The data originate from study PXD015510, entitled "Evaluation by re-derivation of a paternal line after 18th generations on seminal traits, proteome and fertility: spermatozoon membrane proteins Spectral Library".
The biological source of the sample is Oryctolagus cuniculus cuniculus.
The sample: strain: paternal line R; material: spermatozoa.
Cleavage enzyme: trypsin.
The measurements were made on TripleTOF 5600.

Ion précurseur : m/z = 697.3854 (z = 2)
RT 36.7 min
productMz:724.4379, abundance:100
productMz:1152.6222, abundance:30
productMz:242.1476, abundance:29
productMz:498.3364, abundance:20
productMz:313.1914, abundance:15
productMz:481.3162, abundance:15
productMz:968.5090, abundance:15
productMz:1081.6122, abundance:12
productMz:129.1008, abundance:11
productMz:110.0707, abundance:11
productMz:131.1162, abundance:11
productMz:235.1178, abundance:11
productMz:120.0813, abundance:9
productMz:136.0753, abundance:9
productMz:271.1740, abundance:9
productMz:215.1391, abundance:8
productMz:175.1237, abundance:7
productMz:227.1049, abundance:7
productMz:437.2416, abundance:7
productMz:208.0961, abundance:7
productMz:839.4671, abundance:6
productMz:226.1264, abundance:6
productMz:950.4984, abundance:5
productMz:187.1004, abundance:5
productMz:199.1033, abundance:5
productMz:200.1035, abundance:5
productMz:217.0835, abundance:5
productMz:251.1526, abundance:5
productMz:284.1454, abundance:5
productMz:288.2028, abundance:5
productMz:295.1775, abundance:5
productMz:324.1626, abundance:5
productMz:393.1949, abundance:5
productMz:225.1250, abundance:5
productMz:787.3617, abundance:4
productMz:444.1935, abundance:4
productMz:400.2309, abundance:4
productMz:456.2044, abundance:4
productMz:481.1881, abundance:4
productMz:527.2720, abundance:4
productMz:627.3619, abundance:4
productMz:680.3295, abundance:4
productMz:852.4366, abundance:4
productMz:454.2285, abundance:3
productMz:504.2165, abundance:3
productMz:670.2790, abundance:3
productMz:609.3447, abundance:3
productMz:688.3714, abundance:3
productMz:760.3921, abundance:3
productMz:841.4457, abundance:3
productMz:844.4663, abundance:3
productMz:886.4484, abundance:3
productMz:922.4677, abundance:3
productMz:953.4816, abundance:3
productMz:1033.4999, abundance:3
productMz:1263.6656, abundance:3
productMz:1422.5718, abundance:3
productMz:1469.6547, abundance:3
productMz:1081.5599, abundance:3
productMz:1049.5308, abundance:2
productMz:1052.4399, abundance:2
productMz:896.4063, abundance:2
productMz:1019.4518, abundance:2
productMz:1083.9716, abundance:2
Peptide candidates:
1. LQALEDPEPLLR (prob. 99%)
Chemical formula: C62H104N16O20; Share of listed intensity explained: 56%; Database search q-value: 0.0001; From protein: Peptidase M60 domain-containing protein (LOC100358347, G1SGS0); Stretches of unproven order: L1-Q2, P7-E8, P9-L10, L11-R12
Fragment ions: 288.2028 -> y2, 498.3364 -> y4, 724.4379 -> y6, 839.4671 -> y7, 968.5090 -> y8, 1152.6222 -> y10, 242.1476 -> b2, 313.1914 -> b3, 271.1740 -> y2-NH3, 481.3162 -> y4-NH3, 950.4984 -> y8-H2O, 1263.6656 -> y11-NH3, 225.1250 -> b2-NH3, 295.1775 -> b3-H2O, 688.3714 -> precursor-H2O++, 200.1035 -> internal QA, 227.1049 -> internal PE, 437.2416 -> internal PEPL